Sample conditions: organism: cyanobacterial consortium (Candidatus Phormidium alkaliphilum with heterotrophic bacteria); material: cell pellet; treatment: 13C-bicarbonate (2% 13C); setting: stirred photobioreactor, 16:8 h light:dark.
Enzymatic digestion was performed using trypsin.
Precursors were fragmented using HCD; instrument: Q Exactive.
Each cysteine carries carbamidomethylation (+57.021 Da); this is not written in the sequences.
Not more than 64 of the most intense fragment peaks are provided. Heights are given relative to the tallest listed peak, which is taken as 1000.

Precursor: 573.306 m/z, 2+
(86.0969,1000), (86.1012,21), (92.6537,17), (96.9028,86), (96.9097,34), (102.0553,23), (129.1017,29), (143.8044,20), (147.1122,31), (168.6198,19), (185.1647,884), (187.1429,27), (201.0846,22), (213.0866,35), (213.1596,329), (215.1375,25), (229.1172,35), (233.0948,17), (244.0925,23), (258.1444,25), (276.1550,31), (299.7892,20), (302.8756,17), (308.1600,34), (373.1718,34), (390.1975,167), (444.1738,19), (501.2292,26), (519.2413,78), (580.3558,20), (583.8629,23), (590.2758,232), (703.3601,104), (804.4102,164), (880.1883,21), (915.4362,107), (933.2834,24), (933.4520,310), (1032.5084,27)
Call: no reliable match